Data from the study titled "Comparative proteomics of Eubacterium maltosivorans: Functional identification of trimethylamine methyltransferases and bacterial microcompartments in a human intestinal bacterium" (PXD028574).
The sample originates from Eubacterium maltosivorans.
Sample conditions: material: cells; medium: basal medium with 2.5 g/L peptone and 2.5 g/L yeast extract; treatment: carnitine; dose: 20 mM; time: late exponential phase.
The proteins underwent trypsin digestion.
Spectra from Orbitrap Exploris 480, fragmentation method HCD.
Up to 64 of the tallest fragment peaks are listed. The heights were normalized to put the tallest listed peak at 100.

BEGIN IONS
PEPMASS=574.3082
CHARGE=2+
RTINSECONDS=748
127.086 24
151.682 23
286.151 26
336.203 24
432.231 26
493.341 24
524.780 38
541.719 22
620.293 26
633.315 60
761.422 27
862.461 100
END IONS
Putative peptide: VWTKDELTR
Match probability: 99%
Could also be: none close
Formula: C51H82N14O16
Calculated mass: 1146.6033 Da
Precursor error: -1.3 ppm
Explained intensity: 60%
Measured neutral mass: 1146.602 Da
Peak labels: 862.461 [y7], 633.315 [y5], 524.780 [y8++], 761.422 [y6], 286.151 [b2]